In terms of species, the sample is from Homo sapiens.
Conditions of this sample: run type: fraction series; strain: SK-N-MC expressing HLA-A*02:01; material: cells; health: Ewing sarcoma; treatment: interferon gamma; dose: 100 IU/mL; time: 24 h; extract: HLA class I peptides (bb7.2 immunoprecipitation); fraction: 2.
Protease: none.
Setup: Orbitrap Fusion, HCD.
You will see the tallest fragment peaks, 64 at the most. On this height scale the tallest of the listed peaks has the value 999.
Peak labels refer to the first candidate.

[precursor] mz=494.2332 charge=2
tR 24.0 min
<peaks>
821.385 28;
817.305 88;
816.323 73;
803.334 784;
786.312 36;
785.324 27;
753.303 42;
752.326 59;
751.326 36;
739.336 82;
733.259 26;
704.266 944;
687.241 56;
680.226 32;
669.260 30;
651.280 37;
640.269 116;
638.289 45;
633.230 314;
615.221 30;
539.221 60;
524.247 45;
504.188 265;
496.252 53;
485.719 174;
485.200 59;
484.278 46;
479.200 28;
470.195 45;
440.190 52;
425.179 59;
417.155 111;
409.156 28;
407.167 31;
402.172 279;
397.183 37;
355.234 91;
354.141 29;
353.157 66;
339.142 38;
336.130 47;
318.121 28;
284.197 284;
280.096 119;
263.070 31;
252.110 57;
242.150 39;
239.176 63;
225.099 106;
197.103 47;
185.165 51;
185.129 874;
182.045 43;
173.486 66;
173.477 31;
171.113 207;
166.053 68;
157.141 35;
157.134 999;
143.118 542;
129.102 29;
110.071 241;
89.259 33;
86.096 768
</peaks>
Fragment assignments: 157.13 a(2); 704.27 y(6); 185.13 b(2); 803.33 y(7); 86.10 immonium L/I; 143.12 int(VA-CO); 633.23 y(5); 284.20 b(3); 402.17 y(7)^2; 504.19 y(4); 110.07 immonium H; 171.11 int(VA); 485.72 parent-NH3^2; 280.10 y(2); 640.27 y(6)-CH4SO; 417.16 y(3); 225.10 int(SH); 355.23 b(4); 739.34 y(7)-CH4SO; 166.05 y(1); 353.16 y(3)-CH4SO; 425.18 int(AESH); 252.11 int(HN); 687.24 y(6)-NH3; 440.19 y(4)-CH4SO; 336.13 int(ESH-H2O); 197.10 int(SH-CO); 484.28 b(5); 339.14 int(SHN); 786.31 y(7)-NH3; 263.07 y(2)-NH3; 615.22 y(5)-H2O; 354.14 int(ESH); 785.32 y(7)-H2O
Best match: ALVAESHNM[Oxidation]
Reliability: 99%
Mods: oxidation on M9 | Elemental formula: C40H66N12O15S | Calculated mass: 986.4491 Da | Cleavages seen: 7 of 8 | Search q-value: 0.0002 | Protein match: RNA polymerase-associated protein RTF1 homolog (RTF1, Q92541) | Taxon: Homo sapiens | Precursor neutral mass: 986.452 Da | Stretches of unproven order: A1-L2